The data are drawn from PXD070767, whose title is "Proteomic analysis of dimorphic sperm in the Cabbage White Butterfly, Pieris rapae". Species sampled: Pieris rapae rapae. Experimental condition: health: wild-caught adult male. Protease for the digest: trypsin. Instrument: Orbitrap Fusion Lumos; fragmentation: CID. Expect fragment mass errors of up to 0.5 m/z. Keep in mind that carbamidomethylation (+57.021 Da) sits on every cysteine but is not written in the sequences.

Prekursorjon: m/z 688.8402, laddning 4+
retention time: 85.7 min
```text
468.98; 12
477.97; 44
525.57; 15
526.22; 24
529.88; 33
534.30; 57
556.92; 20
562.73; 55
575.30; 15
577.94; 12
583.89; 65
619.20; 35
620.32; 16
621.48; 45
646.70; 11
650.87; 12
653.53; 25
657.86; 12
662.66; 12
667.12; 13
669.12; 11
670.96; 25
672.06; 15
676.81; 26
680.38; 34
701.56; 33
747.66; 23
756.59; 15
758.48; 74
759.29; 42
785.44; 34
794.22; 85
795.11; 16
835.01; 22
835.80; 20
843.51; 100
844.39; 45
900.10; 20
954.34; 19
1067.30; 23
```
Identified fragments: b7++ = 477.97 | y14+++ = 529.88 | b8++ = 534.30 | y15+++ = 562.73 | y10++ = 577.94 | b9++ = 583.89 | b10++ = 619.20 | y11++ = 621.48 | y17+++ = 662.66 | b11++ = 676.81 | y12++ = 701.56 | b12++ = 756.59 | y13++ = 758.48 | y14++ = 794.22 | y15++ = 843.51 | y16++ = 900.10 | b7 = 954.34 | b8 = 1067.30
Peptide call: QLHDCNWIVANCSTPASLFHILR
Confidence: 90%
Alternative assignments: none close
PTMs: only the fixed ones | Molecular formula: C121H186N36O34S2 | Error: -2.1 ppm